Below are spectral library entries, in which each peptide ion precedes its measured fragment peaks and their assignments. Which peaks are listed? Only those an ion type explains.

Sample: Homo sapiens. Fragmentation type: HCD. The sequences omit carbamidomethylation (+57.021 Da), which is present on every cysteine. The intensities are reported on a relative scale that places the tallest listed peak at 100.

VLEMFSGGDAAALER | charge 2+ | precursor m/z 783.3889
120.081   19 = imm F, 175.119   14 = y1, 185.165   34 = a2, 213.160   54 = b2, 233.096   5 = internal EM-CO
243.134   5 = internal LE, 261.091   10 = internal EM, 304.161   3 = y2, 342.203   42 = b3, 374.175   5 = internal LEM
417.246   5 = y3, 473.244   8 = b4, 488.284   9 = y4, 521.244   4 = internal LEMF, 547.270   5 = y11^2
559.320   9 = y5, 592.315   4 = a5, 620.310   3 = b5, 630.359   18 = y6, 745.387   5 = y7
774.380   3 = precursor-H2O^2, 802.408   19 = y8, 859.428   53 = y9, 946.461   100 = y10, 1093.529   82 = y11
1224.570   33 = y12, 1335.601   3 = y13-H2O, 1353.615   21 = y13
ID confidence: very high, 99%